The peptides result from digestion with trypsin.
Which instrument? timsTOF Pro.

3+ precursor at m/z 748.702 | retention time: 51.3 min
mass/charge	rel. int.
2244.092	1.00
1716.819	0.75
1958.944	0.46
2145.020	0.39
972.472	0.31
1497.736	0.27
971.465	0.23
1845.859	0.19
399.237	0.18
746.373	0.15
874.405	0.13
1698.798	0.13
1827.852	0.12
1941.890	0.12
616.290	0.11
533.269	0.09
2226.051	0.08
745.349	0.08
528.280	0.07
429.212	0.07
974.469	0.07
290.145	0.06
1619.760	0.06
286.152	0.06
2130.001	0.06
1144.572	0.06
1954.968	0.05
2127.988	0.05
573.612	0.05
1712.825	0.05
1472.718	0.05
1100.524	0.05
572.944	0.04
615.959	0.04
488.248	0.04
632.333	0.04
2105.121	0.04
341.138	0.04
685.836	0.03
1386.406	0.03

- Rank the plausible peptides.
  VWLEPFKDEQPENVKDDR, firm

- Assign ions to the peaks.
  286.152 b2, 290.145 y2, 399.237 b3, 429.212 y7-H2O²⁺, 488.248 internal PFKD, 528.280 b4, 533.269 y4, 615.959 y15³⁺, 632.333 y5, 745.349 internal PFKDEQ, 746.373 y6, 971.465 y16-NH3²⁺, 972.472 y8, 1100.524 y9, 1144.572 b9, 1472.718 y12, 1619.760 y13, 1698.798 y14-H2O, 1716.819 y14, 1827.852 y15-H2O, 1845.859 y15, 1941.890 y16-NH3, 1954.968 b16, 1958.944 y16, 2127.988 y17-NH3, 2145.020 y17, 2244.092 precursor